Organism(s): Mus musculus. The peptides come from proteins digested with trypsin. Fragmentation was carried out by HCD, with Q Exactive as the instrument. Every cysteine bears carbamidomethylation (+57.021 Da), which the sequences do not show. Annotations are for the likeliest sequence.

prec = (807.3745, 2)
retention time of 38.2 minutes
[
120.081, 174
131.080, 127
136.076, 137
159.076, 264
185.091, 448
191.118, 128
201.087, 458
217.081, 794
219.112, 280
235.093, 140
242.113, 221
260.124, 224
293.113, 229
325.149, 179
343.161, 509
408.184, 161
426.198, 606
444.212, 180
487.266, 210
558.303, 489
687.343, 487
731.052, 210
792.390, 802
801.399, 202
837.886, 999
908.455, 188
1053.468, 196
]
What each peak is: y2 +ES at 235.093 | y6 at 792.390 | y8 +M[+15.9949]N at 1053.468 | b2 +SA at 159.076 | b3 +T at 260.124 | y2-H2O at 217.081 | b3-H2O at 242.113 | b4-H2O at 343.161 | b5-H2O at 444.212 | a2 at 131.080 | internal FA-CO at 191.118 | internal AE at 201.087 | internal FA at 219.112 | internal PK[+114.0429]F at 487.266 | internal PK[+114.0429]FA at 558.303 | internal PK[+114.0429]FAE at 687.343 | F immonium at 120.081
Best hit: SATTTVM[+15.9949]NPK[+114.0429]FAES
Estimated probability: 0.90
Close rivals: n/a
Modifications: oxidation on M7 and a diglycine remnant of ubiquitin on K10
Formula: C67H108N18O26S
Matched intensity: 63%
Cleavages seen: 5 of 13
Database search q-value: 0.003
Protein: Integrin beta-2 (Itgb2, P11835)
Measured neutral mass: 1612.734 Da